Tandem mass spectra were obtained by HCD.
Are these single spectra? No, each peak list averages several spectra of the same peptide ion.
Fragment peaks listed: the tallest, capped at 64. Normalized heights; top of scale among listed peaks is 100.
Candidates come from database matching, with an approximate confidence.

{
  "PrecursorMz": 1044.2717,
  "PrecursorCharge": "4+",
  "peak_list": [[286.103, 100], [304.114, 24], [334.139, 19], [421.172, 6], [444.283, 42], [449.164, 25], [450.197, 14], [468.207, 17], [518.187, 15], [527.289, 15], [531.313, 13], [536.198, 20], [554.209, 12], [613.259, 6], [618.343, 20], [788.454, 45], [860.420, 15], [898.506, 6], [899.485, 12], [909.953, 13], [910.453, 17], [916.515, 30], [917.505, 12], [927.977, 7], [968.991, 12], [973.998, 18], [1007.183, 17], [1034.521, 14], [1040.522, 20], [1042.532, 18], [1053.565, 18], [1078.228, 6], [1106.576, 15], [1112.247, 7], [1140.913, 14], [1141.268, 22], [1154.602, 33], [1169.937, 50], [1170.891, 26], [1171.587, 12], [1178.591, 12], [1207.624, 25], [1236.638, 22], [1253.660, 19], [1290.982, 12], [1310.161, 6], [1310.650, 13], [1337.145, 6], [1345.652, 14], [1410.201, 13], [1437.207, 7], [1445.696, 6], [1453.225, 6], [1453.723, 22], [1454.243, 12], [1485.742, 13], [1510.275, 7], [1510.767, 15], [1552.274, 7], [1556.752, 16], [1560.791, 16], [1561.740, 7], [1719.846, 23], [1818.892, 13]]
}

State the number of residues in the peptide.
The peptide is 38 residues long.

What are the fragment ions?
| m/z | ion |
|---|---|
| 444.283 | y4 |
| 531.313 | y5 |
| 618.343 | y6 |
| 788.454 | y8 |
| 916.515 | y9 |
| 1053.565 | y10 |
| 527.289 | y10^2 |
| 1154.602 | y11 |
| 1253.660 | y12 |
| 1485.742 | y14 |
| 1556.752 | y15 |
| 1719.846 | y16 |
| 860.420 | y16^2 |
| 1818.892 | y17 |
| 909.953 | y17^2 |
| 973.998 | y18^2 |
| 1042.532 | y19^2 |
| 1106.576 | y20^2 |
| 1310.161 | y23^2 |
| 1345.652 | y24^2 |
| 1453.225 | y26^2 |
| 1040.522 | y28^3 |
| 1078.228 | y29^3 |
| 1140.913 | y31^3 |
| 1169.937 | y32^3 |
| 1207.624 | y33^3 |
| 1236.638 | y34^3 |
| 1290.982 | y35^3 |
| 304.114 | b3 |
| 554.209 | b5 |
| 1178.591 | b21^2 |
| 1510.767 | b27^2 |
| 898.506 | y9-H2O |
| 899.485 | y9-NH3 |
| 1337.145 | y24-NH3^2 |
| 286.103 | b3-H2O |
| 449.164 | b4-H2O |
| 536.198 | b5-H2O |
| 1552.274 | b28-H2O^2 |
| 910.453 | y17^2 iso1 |
| 917.505 | y9 iso1 |
| 1310.650 | y23^2 iso1 |

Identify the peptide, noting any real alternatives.
DSTYSLSSTLTLSKADYEKHKVYACEVTHQGLSSPVTK (0.99)

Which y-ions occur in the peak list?
y4, y5, y6, y8, y9, y10, y11, y12, y14, y15, y16, y17, y18, y19, y20, y23, y24, y26, y28, y29, y31, y32, y33, y34 and y35.

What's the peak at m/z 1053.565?
The signal at m/z 1053.565 corresponds to y10, namely the last 10 residues (HQGLSSPVTK), charge 1+.

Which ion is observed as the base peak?
m/z 286.103 corresponds to b3-H2O, i.e. the first 3 residues (DST), charge 1+ after loss of water.

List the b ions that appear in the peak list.
b3, b5, b21 and b27.